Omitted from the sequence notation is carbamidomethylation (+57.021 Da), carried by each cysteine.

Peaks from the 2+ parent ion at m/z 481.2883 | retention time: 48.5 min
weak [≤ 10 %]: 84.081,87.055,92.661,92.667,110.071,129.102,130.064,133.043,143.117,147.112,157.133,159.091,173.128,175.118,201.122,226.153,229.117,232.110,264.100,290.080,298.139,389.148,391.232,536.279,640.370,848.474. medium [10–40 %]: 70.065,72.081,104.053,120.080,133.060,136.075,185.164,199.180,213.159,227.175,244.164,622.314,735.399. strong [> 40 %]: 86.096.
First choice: ILIGSSFPK (very high, 99%)
Modifications: none
Chemical formula: C46H76N10O12
Calculated mass: 960.5644 Da
Error: -2.5 ppm
Share of listed intensity explained: 56%
Backbone bonds with an ion: 5 of 8
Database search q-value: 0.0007
Source protein: Protein-arginine deiminase type-1 (PADI1, Q9ULC6)
Protein positions: 430-438
Protein's organism: Homo sapiens
Labelled peaks: 70.065 = immonium P | 84.081 = immonium K-NH3 | 86.096 = immonium L/I | 120.080 = immonium F | 129.102 = y_1-H2O | 147.112 = y_1 | 199.180 = a_2 | 226.153 = y_2-H2O | 227.175 = b_2 | 244.164 = y_2 | 391.232 = y_3 | 622.314 = y_6 | 735.399 = y_7

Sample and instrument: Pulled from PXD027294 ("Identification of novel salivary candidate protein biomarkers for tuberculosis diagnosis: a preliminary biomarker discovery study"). Sampled organism(s): Homo sapiens. Conditions of this sample: material: saliva. Digestion protease: trypsin. Mass spectrometer: Q Exactive. Fragmentation method: HCD.